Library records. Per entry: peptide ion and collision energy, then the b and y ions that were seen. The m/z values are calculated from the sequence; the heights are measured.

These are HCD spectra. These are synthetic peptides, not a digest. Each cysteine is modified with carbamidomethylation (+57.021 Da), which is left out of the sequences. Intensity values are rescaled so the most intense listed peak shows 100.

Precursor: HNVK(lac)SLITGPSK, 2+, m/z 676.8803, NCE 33
x = 147.113 abundance = 99.6 assignment = y1
x = 234.145 abundance = 23.3 assignment = y2
x = 252.109 abundance = 100.0 assignment = b2
x = 331.198 abundance = 41.1 assignment = y3
x = 351.178 abundance = 30.4 assignment = b3
x = 388.219 abundance = 77.3 assignment = y4
x = 489.267 abundance = 93.9 assignment = y5
x = 551.294 abundance = 18.3 assignment = b4
x = 602.351 abundance = 25.5 assignment = y6
x = 638.326 abundance = 13.9 assignment = b5
x = 715.435 abundance = 12.2 assignment = y7
x = 751.410 abundance = 36.4 assignment = b6
x = 802.467 abundance = 68.1 assignment = y8
x = 864.494 abundance = 19.6 assignment = b7
x = 965.541 abundance = 18.2 assignment = b8
x = 1002.583 abundance = 63.1 assignment = y9
x = 1022.563 abundance = 14.0 assignment = b9
x = 1101.651 abundance = 89.0 assignment = y10
x = 1215.694 abundance = 83.7 assignment = y11

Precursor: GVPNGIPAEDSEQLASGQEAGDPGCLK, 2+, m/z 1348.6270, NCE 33
x = 147.113 abundance = 2.3 assignment = y1
x = 420.228 abundance = 6.3 assignment = y3
x = 425.214 abundance = 2.7 assignment = b5
x = 477.249 abundance = 3.8 assignment = y4
x = 538.298 abundance = 5.8 assignment = b6
x = 574.302 abundance = 100.0 assignment = y5
x = 746.350 abundance = 5.5 assignment = y7
x = 817.387 abundance = 9.2 assignment = y8
x = 946.430 abundance = 3.4 assignment = y9
x = 1079.981 abundance = 3.1 assignment = y21(2+)
x = 1131.510 abundance = 7.2 assignment = y11
x = 1218.542 abundance = 8.2 assignment = y12
x = 1289.579 abundance = 8.8 assignment = y13
x = 1402.663 abundance = 3.5 assignment = y14
x = 1746.796 abundance = 3.8 assignment = y17

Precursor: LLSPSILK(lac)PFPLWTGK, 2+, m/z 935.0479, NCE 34
x = 147.113 abundance = 53.5 assignment = y1
x = 204.134 abundance = 32.8 assignment = y2
x = 227.175 abundance = 49.9 assignment = b2
x = 305.182 abundance = 36.0 assignment = y3
x = 314.207 abundance = 41.3 assignment = b3
x = 411.260 abundance = 22.8 assignment = b4
x = 491.261 abundance = 21.9 assignment = y4
x = 611.376 abundance = 15.4 assignment = b6
x = 701.398 abundance = 86.1 assignment = y6
x = 945.519 abundance = 100.0 assignment = y8
x = 1145.635 abundance = 25.5 assignment = y9

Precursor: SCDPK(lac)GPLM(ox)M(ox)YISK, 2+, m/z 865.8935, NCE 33
x = 147.113 abundance = 33.6 assignment = y1
x = 234.145 abundance = 44.5 assignment = y2
x = 347.229 abundance = 17.4 assignment = y3
x = 510.292 abundance = 12.0 assignment = y4
x = 636.322 abundance = 8.1 assignment = y10(2+)
x = 657.328 abundance = 12.8 assignment = y5
x = 684.849 abundance = 67.5 assignment = y11(2+)
x = 717.287 abundance = 15.5 assignment = b6
x = 742.362 abundance = 11.0 assignment = y12(2+)
x = 804.363 abundance = 13.5 assignment = y6
x = 917.447 abundance = 5.2 assignment = y7
x = 1014.500 abundance = 33.8 assignment = y8
x = 1071.521 abundance = 100.0 assignment = y9
x = 1271.637 abundance = 16.8 assignment = y10
x = 1368.690 abundance = 30.3 assignment = y11
x = 1483.717 abundance = 10.2 assignment = y12

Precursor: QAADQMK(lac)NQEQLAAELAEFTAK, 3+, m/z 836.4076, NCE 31
x = 147.113 abundance = 23.5 assignment = y1
x = 200.103 abundance = 100.0 assignment = b2
x = 218.150 abundance = 18.0 assignment = y2
x = 271.140 abundance = 7.8 assignment = b3
x = 319.198 abundance = 7.8 assignment = y3
x = 386.167 abundance = 8.0 assignment = b4
x = 423.195 abundance = 9.1 assignment = b7(2+)
x = 466.266 abundance = 8.5 assignment = y4
x = 480.216 abundance = 9.4 assignment = b8(2+)
x = 544.245 abundance = 11.5 assignment = b9(2+)
x = 595.309 abundance = 10.0 assignment = y5
x = 608.767 abundance = 2.1 assignment = b10(2+)
x = 645.266 abundance = 5.9 assignment = b6
x = 646.348 abundance = 5.0 assignment = y12(2+)
x = 666.346 abundance = 25.5 assignment = y6
x = 672.796 abundance = 2.2 assignment = b11(2+)
x = 729.338 abundance = 17.0 assignment = b12(2+)
x = 764.857 abundance = 5.7 assignment = b13(2+)
x = 779.430 abundance = 17.1 assignment = y7
x = 845.382 abundance = 5.9 assignment = b7
x = 908.472 abundance = 18.1 assignment = y8
x = 979.509 abundance = 25.5 assignment = y9
x = 1050.547 abundance = 15.6 assignment = y10
x = 1061.528 abundance = 2.1 assignment = y18(2+)
x = 1087.484 abundance = 5.2 assignment = b9
x = 1163.631 abundance = 12.7 assignment = y11
x = 1216.526 abundance = 3.8 assignment = b10
x = 1344.585 abundance = 2.4 assignment = b11

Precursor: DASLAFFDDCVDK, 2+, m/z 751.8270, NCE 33
x = 147.113 abundance = 44.5 assignment = y1
x = 187.071 abundance = 35.2 assignment = b2
x = 262.140 abundance = 18.4 assignment = y2
x = 274.103 abundance = 61.8 assignment = b3
x = 361.208 abundance = 16.3 assignment = y3
x = 387.187 abundance = 22.7 assignment = b4
x = 458.225 abundance = 18.3 assignment = b5
x = 521.239 abundance = 23.0 assignment = y4
x = 636.266 abundance = 27.9 assignment = y5
x = 751.293 abundance = 40.5 assignment = y6
x = 752.361 abundance = 12.6 assignment = b7
x = 898.361 abundance = 58.5 assignment = y7
x = 1045.430 abundance = 87.4 assignment = y8
x = 1116.467 abundance = 100.0 assignment = y9

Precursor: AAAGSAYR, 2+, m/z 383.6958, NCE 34
x = 136.074 abundance = 100.0 assignment = imm. Y
x = 143.081 abundance = 1.7 assignment = b2
x = 175.119 abundance = 18.8 assignment = y1
x = 214.119 abundance = 1.2 assignment = b3
x = 271.140 abundance = 1.2 assignment = b4
x = 338.182 abundance = 11.2 assignment = y2

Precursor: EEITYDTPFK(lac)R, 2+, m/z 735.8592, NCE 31
x = 175.119 abundance = 39.5 assignment = y1
x = 259.092 abundance = 100.0 assignment = b2
x = 360.706 abundance = 1.6 assignment = y5(2+)
x = 372.177 abundance = 18.0 assignment = b3
x = 375.235 abundance = 3.5 assignment = y2
x = 473.224 abundance = 5.7 assignment = b4
x = 522.303 abundance = 2.3 assignment = y3
x = 550.275 abundance = 2.1 assignment = y8(2+)
x = 619.356 abundance = 58.5 assignment = y4
x = 671.338 abundance = 2.3 assignment = y10(2+)
x = 720.404 abundance = 81.5 assignment = y5
x = 751.314 abundance = 0.6 assignment = b6
x = 835.431 abundance = 54.5 assignment = y6
x = 998.494 abundance = 46.7 assignment = y7
x = 1099.542 abundance = 58.1 assignment = y8
x = 1212.626 abundance = 12.1 assignment = y9

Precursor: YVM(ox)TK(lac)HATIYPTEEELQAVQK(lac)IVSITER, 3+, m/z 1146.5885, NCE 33
x = 175.119 abundance = 44.3 assignment = y1
x = 263.139 abundance = 3.8 assignment = b2
x = 304.162 abundance = 10.2 assignment = y2
x = 405.209 abundance = 72.7 assignment = y3
x = 409.243 abundance = 4.4 assignment = y7(2+)
x = 410.174 abundance = 5.0 assignment = b3
x = 518.293 abundance = 20.1 assignment = y4
x = 605.325 abundance = 100.0 assignment = y5
x = 704.394 abundance = 66.7 assignment = y6
x = 817.478 abundance = 51.3 assignment = y7
x = 848.397 abundance = 12.2 assignment = b6
x = 919.434 abundance = 16.4 assignment = b7
x = 1017.594 abundance = 50.4 assignment = y8
x = 1020.482 abundance = 16.5 assignment = b8
x = 1097.522 abundance = 9.4 assignment = b18(2+)
x = 1133.566 abundance = 45.7 assignment = b9
x = 1145.652 abundance = 82.6 assignment = y9
x = 1147.057 abundance = 33.6 assignment = b19(2+)
x = 1244.721 abundance = 59.3 assignment = y10
x = 1295.684 abundance = 4.4 assignment = y22(2+)
x = 1296.629 abundance = 70.9 assignment = b10
x = 1315.758 abundance = 62.6 assignment = y11
x = 1443.817 abundance = 33.0 assignment = y12
x = 1556.901 abundance = 8.1 assignment = y13
x = 1623.772 abundance = 6.0 assignment = b13

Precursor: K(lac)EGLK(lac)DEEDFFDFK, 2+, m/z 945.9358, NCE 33
x = 147.113 abundance = 4.2 assignment = y1
x = 294.181 abundance = 5.1 assignment = y2
x = 330.166 abundance = 3.5 assignment = b2
x = 387.187 abundance = 65.7 assignment = b3
x = 409.208 abundance = 1.4 assignment = y3
x = 556.277 abundance = 2.8 assignment = y4
x = 696.304 abundance = 2.2 assignment = y10(2+)
x = 703.345 abundance = 100.0 assignment = y5
x = 818.372 abundance = 30.5 assignment = y6
x = 947.415 abundance = 71.7 assignment = y7
x = 1076.457 abundance = 1.7 assignment = y8
x = 1191.484 abundance = 4.5 assignment = y9
x = 1504.684 abundance = 23.7 assignment = y11
x = 1561.706 abundance = 2.0 assignment = y12

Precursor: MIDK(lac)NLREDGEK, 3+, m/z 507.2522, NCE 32
x = 147.113 abundance = 36.7 assignment = y1
x = 245.132 abundance = 8.9 assignment = b2
x = 276.155 abundance = 2.1 assignment = y2
x = 333.177 abundance = 20.5 assignment = y3
x = 360.159 abundance = 1.7 assignment = b3
x = 367.177 abundance = 1.4 assignment = y6(2+)
x = 394.205 abundance = 0.3 assignment = b6(2+)
x = 423.719 abundance = 1.8 assignment = y7(2+)
x = 448.204 abundance = 3.8 assignment = y4
x = 480.741 abundance = 0.9 assignment = y8(2+)
x = 577.246 abundance = 1.4 assignment = y5
x = 580.799 abundance = 25.2 assignment = y9(2+)
x = 622.801 abundance = 0.3 assignment = b10(2+)
x = 638.312 abundance = 100.0 assignment = y10(2+)
x = 674.318 abundance = 0.1 assignment = b5
x = 694.854 abundance = 71.8 assignment = y11(2+)
x = 733.348 abundance = 2.5 assignment = y6
x = 846.432 abundance = 1.8 assignment = y7
x = 960.474 abundance = 3.7 assignment = y8
x = 1160.591 abundance = 0.9 assignment = y9
x = 1187.573 abundance = 0.2 assignment = b9
x = 1244.594 abundance = 1.6 assignment = b10
x = 1275.618 abundance = 0.6 assignment = y10

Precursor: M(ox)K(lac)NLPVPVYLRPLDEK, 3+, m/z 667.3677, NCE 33
x = 147.113 abundance = 17.7 assignment = y1
x = 276.155 abundance = 30.1 assignment = y2
x = 336.673 abundance = 2.5 assignment = b5(2+)
x = 348.159 abundance = 36.4 assignment = b2
x = 391.182 abundance = 1.7 assignment = y3
x = 462.202 abundance = 32.5 assignment = b3
x = 517.287 abundance = 4.5 assignment = y8(2+)
x = 566.822 abundance = 2.1 assignment = y9(2+)
x = 575.286 abundance = 35.9 assignment = b4
x = 601.319 abundance = 6.6 assignment = y5
x = 615.348 abundance = 100.0 assignment = y10(2+)
x = 664.882 abundance = 7.4 assignment = y11(2+)
x = 672.339 abundance = 2.1 assignment = b5
x = 713.409 abundance = 17.0 assignment = y12(2+)
x = 757.420 abundance = 4.6 assignment = y6
x = 769.951 abundance = 6.8 assignment = y13(2+)
x = 771.407 abundance = 8.3 assignment = b6
x = 826.972 abundance = 4.9 assignment = y14(2+)
x = 870.504 abundance = 6.2 assignment = y7
x = 1033.568 abundance = 26.3 assignment = y8
x = 1132.636 abundance = 7.2 assignment = y9
x = 1229.689 abundance = 79.6 assignment = y10
x = 1328.757 abundance = 5.0 assignment = y11
x = 1425.810 abundance = 12.2 assignment = y12